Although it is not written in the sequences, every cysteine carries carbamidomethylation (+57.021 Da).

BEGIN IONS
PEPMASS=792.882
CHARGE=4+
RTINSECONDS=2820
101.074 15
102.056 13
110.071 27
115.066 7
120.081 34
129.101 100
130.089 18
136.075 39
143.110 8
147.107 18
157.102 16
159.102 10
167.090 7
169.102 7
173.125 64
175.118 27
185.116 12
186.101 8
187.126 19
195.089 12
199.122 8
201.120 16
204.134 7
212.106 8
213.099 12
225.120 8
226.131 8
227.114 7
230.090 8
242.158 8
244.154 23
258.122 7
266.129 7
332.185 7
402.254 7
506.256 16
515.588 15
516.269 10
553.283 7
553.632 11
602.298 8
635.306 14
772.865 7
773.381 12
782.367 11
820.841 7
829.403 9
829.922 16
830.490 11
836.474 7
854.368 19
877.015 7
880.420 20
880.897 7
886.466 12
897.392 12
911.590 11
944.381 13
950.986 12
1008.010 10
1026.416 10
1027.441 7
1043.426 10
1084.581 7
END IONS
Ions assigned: 204.13: y2 +GK; 506.26: y6; 635.31: y7 +E; 782.37: y8 +F; 897.39: y9 +D; 880.42: y24+++; 201.12: b3++ +MRL; 773.38: b12++; 829.92: b13++ +L; 886.47: b14++ +L; 950.99: b15++ +E; 1008.01: b17++ +GG; 130.09: y1-NH3; 102.06: immonium E; 110.07: immonium H; 120.08: immonium F; 136.08: immonium Y
Best match: MRLEKEIETYHN[Deamidated]LLEGGQEDFESSGAGK (75%)
Neutral mass: 3167.499 Da

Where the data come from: Species in the dataset: Homo sapiens and Mycobacterium tuberculosis H37Rv. Conditions of this sample: material: exhaled breath condensate; extract: total protein, trypsin digest. The protein sample was treated with trypsin for digestion. The mass spectrometer was Q Exactive HF-X.